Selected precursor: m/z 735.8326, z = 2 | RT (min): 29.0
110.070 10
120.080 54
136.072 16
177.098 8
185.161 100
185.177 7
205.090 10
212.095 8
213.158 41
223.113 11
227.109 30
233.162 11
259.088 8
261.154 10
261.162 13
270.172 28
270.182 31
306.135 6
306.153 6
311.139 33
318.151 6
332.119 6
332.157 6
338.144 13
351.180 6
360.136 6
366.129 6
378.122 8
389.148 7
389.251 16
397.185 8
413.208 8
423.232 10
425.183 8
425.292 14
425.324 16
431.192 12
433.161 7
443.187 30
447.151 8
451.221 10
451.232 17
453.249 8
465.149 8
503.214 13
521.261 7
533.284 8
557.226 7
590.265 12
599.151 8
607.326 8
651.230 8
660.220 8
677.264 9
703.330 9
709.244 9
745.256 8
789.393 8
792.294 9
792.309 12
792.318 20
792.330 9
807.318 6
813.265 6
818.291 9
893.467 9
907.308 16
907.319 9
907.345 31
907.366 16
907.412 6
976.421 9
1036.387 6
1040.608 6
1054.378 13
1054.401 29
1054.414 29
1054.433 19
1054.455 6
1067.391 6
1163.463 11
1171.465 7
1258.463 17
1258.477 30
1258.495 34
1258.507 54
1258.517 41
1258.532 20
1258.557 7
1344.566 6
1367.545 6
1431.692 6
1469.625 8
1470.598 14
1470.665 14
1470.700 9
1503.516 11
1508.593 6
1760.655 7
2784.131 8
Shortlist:
#1 IVGFFDDSFSEAH (prob. 0.99)
Elemental formula: C68H91N15O22 | Calculated mass: 1469.6463 Da | Precursor error: +2.9 ppm | Share of listed intensity explained: 25% | Backbone bonds with an ion: 6 of 12 | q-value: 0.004 | From protein: Protein disulfide-isomerase A3 (PDIA3, P30101) | Location: 156-168 | Taxon: Homo sapiens | Observed mass: 1469.651 Da | Residues whose order the peaks leave open: I1-V2, D7-F9, S10-H13
Assigned peaks:
110.070 imm(H)
120.080 imm(F)
213.158 b2
270.182 b3
338.144 y3-H2O
425.183 y4-H2O
443.187 y4
451.232 int VGFF
792.318 y7
907.345 y8
1054.414 y9
1258.507 y11
1470.665 p

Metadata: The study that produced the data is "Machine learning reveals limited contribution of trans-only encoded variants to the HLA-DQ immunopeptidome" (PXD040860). Species of origin: Homo sapiens. There was no protease digestion in this experiment. Analysis was carried out on TripleTOF 5600.